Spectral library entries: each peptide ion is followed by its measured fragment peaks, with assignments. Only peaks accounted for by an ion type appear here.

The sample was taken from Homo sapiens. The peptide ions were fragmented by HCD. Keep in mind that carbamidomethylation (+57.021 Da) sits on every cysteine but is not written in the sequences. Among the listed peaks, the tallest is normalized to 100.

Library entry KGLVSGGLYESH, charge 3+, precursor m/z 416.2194
mz: 110.071, int: 47 imm(H); mz: 136.075, int: 96 imm(Y); mz: 141.102, int: 4 b(3)-H2O^2+; mz: 143.118, int: 16 GL-CO internal
mz: 145.061, int: 3 SG internal; mz: 156.076, int: 100 y(1); mz: 171.112, int: 7 GL internal; mz: 186.123, int: 3 b(2)
mz: 202.083, int: 3 SGG internal; mz: 225.098, int: 26 y(2)-H2O; mz: 234.151, int: 6 b(5)-H2O^2+; mz: 243.108, int: 83 y(2)
mz: 262.662, int: 5 b(6)-H2O^2+; mz: 265.118, int: 8 YE-CO internal; mz: 268.111, int: 19 y(4)^2+; mz: 270.180, int: 3 GLV internal
mz: 271.212, int: 3 a(3); mz: 281.195, int: 4 b(3)-H2O; mz: 293.112, int: 6 YE internal; mz: 299.207, int: 9 b(3)
mz: 354.140, int: 31 y(3)-H2O; mz: 370.280, int: 8 a(4); mz: 372.150, int: 39 y(3); mz: 398.276, int: 15 b(4)
mz: 467.298, int: 10 b(5)-H2O; mz: 485.309, int: 4 b(5); mz: 517.204, int: 6 y(4)-H2O; mz: 524.317, int: 4 b(6)-H2O
mz: 535.214, int: 79 y(4); mz: 542.328, int: 12 b(6); mz: 571.354, int: 12 a(7); mz: 581.339, int: 9 b(7)-H2O
mz: 599.349, int: 79 b(7); mz: 648.296, int: 6 y(5); mz: 684.439, int: 8 a(8); mz: 705.318, int: 4 y(6)
mz: 712.434, int: 23 b(8)
Estimated probability: 0.99